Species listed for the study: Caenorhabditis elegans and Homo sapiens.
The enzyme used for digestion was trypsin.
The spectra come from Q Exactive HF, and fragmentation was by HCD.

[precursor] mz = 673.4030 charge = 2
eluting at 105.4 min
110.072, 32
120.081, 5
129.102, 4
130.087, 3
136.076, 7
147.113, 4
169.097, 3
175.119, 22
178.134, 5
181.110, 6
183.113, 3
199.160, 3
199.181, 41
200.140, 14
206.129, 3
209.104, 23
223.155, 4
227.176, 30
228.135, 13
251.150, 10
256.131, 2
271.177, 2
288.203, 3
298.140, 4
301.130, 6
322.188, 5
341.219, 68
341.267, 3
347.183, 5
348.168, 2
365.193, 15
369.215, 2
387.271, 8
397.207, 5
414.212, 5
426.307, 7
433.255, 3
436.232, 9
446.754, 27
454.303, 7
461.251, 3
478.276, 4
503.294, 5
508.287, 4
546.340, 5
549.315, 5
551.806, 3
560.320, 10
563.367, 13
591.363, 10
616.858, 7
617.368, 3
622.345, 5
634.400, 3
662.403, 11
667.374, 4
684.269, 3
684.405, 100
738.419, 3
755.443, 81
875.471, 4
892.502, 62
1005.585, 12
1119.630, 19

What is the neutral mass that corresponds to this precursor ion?
1344.791 Da, the result of (m/z minus 1.00728) times 2.

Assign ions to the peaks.
y1: 175.12
y2: 288.20
y3: 387.27
y6: 684.41
y7: 755.44
y8: 892.50
y8(2+): 446.75
y9: 1005.59
y9(2+): 503.29
y10: 1119.63
y10(2+): 560.32
y11(2+): 616.86
b2: 227.18
b3: 341.22
b4: 454.30
b5: 591.36
b6: 662.40
y2-17: 271.18
y6-17: 667.37
y7-17: 738.42
y7-18(2+): 369.22
y8-17: 875.47
y10-17(2+): 551.81
a2: 199.18
a4: 426.31
a5: 563.37
a6: 634.40
internal-AP: 169.10
internal-HA-28: 181.11
internal-IN-28: 200.14
internal-HA: 209.10
internal-LH-28: 223.16
internal-IN: 228.14
internal-LH: 251.15
internal-PAE: 298.14
internal-LHA: 322.19
internal-NLH: 365.19
internal-PAEV: 397.21
internal-NLHA: 436.23
internal-INLH: 478.28
imm(H): 110.07

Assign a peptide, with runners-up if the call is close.
LINLHAPAEVLR 99%

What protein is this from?
Small ribosomal subunit protein uS10 (rps-20, Q8WQA8, Caenorhabditis elegans), residues 87 to 98.